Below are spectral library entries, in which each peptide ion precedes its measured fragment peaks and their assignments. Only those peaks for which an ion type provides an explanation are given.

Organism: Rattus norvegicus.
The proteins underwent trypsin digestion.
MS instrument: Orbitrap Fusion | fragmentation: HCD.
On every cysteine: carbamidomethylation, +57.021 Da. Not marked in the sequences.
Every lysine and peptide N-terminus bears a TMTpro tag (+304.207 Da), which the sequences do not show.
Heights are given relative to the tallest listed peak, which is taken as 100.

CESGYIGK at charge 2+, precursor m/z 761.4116
305.21 39.6% [tag ion]
437.25 19.6% [a(1)]
451.32 42.7% [y(1)]
465.24 37.1% [b(1)]
508.34 100.0% [y(2)]
566.29 13.1% [a(2)]
594.29 34.2% [b(2)]
621.43 38.1% [y(3)]
653.33 6.5% [a(3)]
681.32 20.6% [b(3)]
720.33 4.6% [b(4)-H2O]
738.34 37.8% [b(4)]
752.41 3.9% [prec-H2O++]
784.49 14.7% [y(4)]
841.51 15.4% [y(5)]
873.41 42.5% [a(5)]
901.40 79.0% [b(5)]
928.54 25.6% [y(6)]
986.49 11.5% [a(6)]
1014.49 47.3% [b(6)]
1057.59 8.7% [y(7)]
1071.51 13.5% [b(7)]
Conf.: confident

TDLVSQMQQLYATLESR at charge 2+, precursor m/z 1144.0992
136.08 5.0% [imm Y]
158.09 4.6% [y(1)-NH3]
175.12 20.1% [y(1)]
216.10 5.9% [internal SQ]
245.12 7.9% [y(2)-NH3]
257.12 5.3% [internal QQ]
260.11 4.9% [internal QM]
262.15 54.2% [y(2)]
305.21 15.7% [tag ion]
378.27 4.9% [a(1)]
388.17 7.1% [internal QMQ]
391.19 6.5% [y(3)]
406.26 27.3% [b(1)]
475.20 2.9% [internal SQMQ]
504.28 8.7% [y(4)]
521.29 100.0% [b(2)]
605.33 15.6% [y(5)]
606.38 10.9% [a(3)]
634.37 64.0% [b(3)]
676.36 24.1% [y(6)]
705.45 11.4% [a(4)]
733.44 55.2% [b(4)]
802.46 7.3% [b(5)-H2O]
820.47 14.7% [b(5)]
839.43 21.5% [y(7)]
920.54 2.9% [a(6)]
930.52 9.3% [b(6)-H2O]
948.53 18.5% [b(6)]
952.51 11.8% [y(8)]
1063.54 3.3% [y(9)-NH3]
1079.57 12.9% [b(7)]
1080.57 19.1% [y(9)]
1135.09 10.4% [prec-H2O++]
1207.63 9.7% [b(8)]
1208.63 14.9% [y(10)]
1335.69 7.9% [b(9)]
1339.67 19.8% [y(11)]
1448.77 4.1% [b(10)]
1450.70 3.7% [y(12)-NH3]
1467.72 8.5% [y(12)]
1554.76 35.3% [y(13)]
1611.83 3.7% [b(11)]
1653.82 10.0% [y(14)]
1766.91 20.8% [y(15)]
1881.94 7.0% [y(16)]
Conf.: confident

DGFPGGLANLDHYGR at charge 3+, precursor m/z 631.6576
120.08 21.1% [imm F]
155.08 14.9% [internal PG]
158.09 3.3% [y(1)-NH3]
175.12 12.2% [y(1)]
186.09 5.0% [internal AN]
200.14 3.7% [internal NL-CO]
212.10 35.3% [internal PGG]
225.10 3.4% [internal DH-CO]
228.13 3.0% [internal NL]
232.14 13.0% [y(2)]
253.09 8.1% [internal DH]
266.63 10.4% [y(4)++]
273.13 3.1% [internal HY-CO]
299.17 2.8% [internal LAN]
301.13 6.3% [internal HY]
305.21 9.8% [tag ion]
325.19 6.4% [internal PGGL]
366.18 3.1% [internal LDH]
378.18 2.8% [y(3)-NH3]
395.20 18.2% [y(3)]
396.22 3.9% [internal PGGLA]
416.16 3.6% [internal DHY]
420.24 17.9% [b(1)]
437.71 3.8% [y(7)++]
473.23 3.8% [y(8)++]
477.26 49.2% [b(2)]
515.24 4.6% [y(4)-NH3]
532.26 69.6% [y(4)]
596.34 45.9% [a(3)]
606.32 3.8% [b(3)-H2O]
624.33 100.0% [b(3)]
647.29 21.6% [y(5)]
760.37 9.7% [y(6)]
778.41 5.7% [b(5)]
807.43 3.1% [a(6)]
835.43 48.0% [b(6)]
857.39 5.1% [y(7)-NH3]
874.42 18.0% [y(7)]
928.43 3.2% [y(8)-NH3]
945.45 20.5% [y(8)]
948.51 4.9% [b(7)]
1115.56 3.1% [y(10)]
1116.56 4.5% [b(9)-NH3]
1172.58 7.6% [y(11)]
1173.58 10.3% [y(11) iso1]
1269.63 4.6% [y(12)]
1270.63 5.6% [y(12) iso1]
Conf.: confident

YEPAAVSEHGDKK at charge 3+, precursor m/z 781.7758
136.08 7.2% [imm Y]
169.10 5.3% [internal PA]
240.13 18.6% [internal PAA]
305.21 47.6% [tag ion]
339.20 6.3% [internal PAAV]
440.28 26.7% [a(1)]
442.31 20.1% [y(2)++]
451.32 24.5% [y(1)]
468.28 71.6% [b(1)]
528.34 15.9% [y(4)++]
569.33 24.7% [a(2)]
596.87 19.5% [y(5)++]
597.32 100.0% [b(2)]
694.37 5.2% [b(3)]
704.91 10.9% [y(7)++]
737.42 8.3% [a(4)]
754.44 5.0% [y(8)++]
765.41 28.8% [b(4)]
776.11 6.2% [prec-NH3+++]
808.45 5.6% [a(5)]
836.45 33.9% [b(5)]
874.00 27.2% [y(11)++]
883.62 20.5% [y(2)]
935.52 20.4% [b(6)]
998.65 5.7% [y(3)]
1022.55 7.5% [b(7)]
1055.67 23.1% [y(4)]
1151.59 10.3% [b(8)]
1192.73 12.8% [y(5)]
1408.81 8.4% [y(7)]
1460.70 7.8% [b(11)]
1461.70 8.8% [b(11) iso1]
Conf.: confident

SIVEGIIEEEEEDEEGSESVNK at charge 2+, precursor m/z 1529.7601
217.08 2.2% [internal SE]
241.08 6.5% [internal EE-H2O]
243.13 3.3% [internal IE]
245.08 2.7% [internal ED]
259.09 5.8% [internal EE]
286.14 3.0% [internal VEG]
300.16 3.9% [internal EGI]
305.21 42.9% [tag ion]
356.11 2.2% [internal EED-H2O]
364.25 12.6% [a(1)]
370.12 3.1% [internal EEE-H2O]
374.12 4.7% [internal EED]
388.14 4.5% [internal EEE]
392.25 100.0% [b(1)]
399.22 2.3% [internal IVEG]
413.24 2.7% [internal EGII]
451.32 67.1% [y(1)]
477.34 26.5% [a(2)]
487.32 18.2% [b(2)-H2O]
505.33 80.7% [b(2)]
548.34 7.5% [y(2)-NH3]
565.36 71.9% [y(2)]
576.40 12.7% [a(3)]
604.40 62.1% [b(3)]
664.43 18.8% [y(3)]
705.45 8.7% [a(4)]
733.44 53.9% [b(4)]
751.46 32.9% [y(4)]
790.46 69.3% [b(5)]
875.55 20.1% [a(6)]
880.51 7.7% [y(5)]
903.55 51.0% [b(6)]
967.54 7.9% [y(6)]
1016.63 17.4% [b(7)]
1024.56 18.8% [y(7)]
1145.67 11.2% [b(8)]
1153.60 5.8% [y(8)]
1274.72 6.3% [b(9)]
1282.64 6.3% [y(9)]
1283.65 7.7% [y(9) iso1]
1397.67 3.6% [y(10)]
1403.76 2.9% [b(10)]
Conf.: confident